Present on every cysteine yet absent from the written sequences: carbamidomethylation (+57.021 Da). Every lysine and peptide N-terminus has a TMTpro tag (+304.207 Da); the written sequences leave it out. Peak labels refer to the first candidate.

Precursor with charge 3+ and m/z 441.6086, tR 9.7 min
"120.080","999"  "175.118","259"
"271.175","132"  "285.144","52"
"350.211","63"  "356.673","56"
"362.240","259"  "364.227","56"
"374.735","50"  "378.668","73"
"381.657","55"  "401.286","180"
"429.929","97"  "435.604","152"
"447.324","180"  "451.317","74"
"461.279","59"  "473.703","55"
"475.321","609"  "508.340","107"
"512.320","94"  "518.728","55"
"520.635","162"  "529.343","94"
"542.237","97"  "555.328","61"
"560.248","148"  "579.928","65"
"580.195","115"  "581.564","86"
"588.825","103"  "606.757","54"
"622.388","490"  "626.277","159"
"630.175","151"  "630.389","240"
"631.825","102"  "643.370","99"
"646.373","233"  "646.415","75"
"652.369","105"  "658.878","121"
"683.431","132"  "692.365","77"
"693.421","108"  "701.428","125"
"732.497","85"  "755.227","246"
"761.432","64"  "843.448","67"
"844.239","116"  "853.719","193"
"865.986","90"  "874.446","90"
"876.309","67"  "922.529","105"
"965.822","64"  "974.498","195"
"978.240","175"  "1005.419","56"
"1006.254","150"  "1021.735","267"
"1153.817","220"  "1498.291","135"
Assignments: imm. F 120.08; b2 475.32; b3 622.39; b1 362.24; y1 175.12; y5 630.39; a2 447.32; y3 401.29; parent-18^3 435.60; y2-17 271.18; y6 701.43; b4 693.42; b6 922.53; y4 529.34; y4-17 512.32
Candidate sequences:
* GLFATQLIR (prob. 99%)
Modified residues: only the fixed ones | Molecular formula: C55[13C]7H104N14[15N]2O15 | Calculated monoisotopic mass: 1321.8043 Da | Matched intensity: 43% | Bond coverage: 7 of 8 | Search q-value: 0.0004 | From protein: Protein-lysine N-trimethyltransferase SMYD5 (SMYD5, Q6GMV2) | Residues: 35-43 | Measured neutral mass: 1321.804 Da

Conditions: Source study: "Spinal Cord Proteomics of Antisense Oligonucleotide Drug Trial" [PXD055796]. Species sampled: Homo sapiens. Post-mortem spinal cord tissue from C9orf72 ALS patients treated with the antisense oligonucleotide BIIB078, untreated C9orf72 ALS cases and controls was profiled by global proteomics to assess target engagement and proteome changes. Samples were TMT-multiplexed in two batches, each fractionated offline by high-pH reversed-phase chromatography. Experimental condition: run type: fraction series; material: spinal cord tissue; extract: high-pH reversed-phase peptide fraction; fraction: 28. Enzyme: trypsin. Fragmentation: HCD; instrument: Orbitrap Astral.